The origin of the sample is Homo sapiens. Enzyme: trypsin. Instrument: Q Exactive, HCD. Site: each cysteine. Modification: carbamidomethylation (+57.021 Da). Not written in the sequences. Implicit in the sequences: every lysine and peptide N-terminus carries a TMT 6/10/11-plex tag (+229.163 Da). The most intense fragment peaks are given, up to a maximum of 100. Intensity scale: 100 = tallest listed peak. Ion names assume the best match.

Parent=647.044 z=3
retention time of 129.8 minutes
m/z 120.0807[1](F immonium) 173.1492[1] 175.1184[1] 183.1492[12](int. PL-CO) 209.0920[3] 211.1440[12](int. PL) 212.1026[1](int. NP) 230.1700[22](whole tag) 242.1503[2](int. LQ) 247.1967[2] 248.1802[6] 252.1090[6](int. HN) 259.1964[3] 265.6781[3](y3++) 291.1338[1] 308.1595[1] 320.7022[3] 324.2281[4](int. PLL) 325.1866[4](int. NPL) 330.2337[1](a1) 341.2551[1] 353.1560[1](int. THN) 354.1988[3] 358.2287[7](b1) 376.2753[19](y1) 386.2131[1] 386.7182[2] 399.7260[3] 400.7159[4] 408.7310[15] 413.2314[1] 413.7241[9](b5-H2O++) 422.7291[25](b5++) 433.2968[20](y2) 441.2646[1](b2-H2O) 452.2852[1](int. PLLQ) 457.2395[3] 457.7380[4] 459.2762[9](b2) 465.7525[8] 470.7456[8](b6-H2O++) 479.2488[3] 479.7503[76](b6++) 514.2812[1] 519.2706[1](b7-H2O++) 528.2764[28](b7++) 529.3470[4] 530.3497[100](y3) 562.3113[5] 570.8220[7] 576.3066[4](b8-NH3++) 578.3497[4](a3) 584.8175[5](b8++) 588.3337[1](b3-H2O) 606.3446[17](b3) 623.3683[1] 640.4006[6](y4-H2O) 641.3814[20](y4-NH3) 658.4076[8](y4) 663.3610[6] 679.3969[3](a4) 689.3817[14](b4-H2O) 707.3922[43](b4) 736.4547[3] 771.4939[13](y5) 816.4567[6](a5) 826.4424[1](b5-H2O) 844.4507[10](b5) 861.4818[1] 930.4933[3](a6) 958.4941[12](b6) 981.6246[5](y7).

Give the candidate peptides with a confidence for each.
QTFTHNPLLQPGK
Match confidence: firm, 99%

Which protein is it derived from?
Mitochondrial inner membrane protein OXA1L (OXA1L, Q15070), residues 399 to 411.

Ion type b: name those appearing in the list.
b1, b2, b3, b4, b5, b6, b7 and b8.

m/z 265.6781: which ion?
m/z 265.6781 is labelled y3++, which refers to the last 3 residues (PGK), charge 2+.

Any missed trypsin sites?
No site was missed.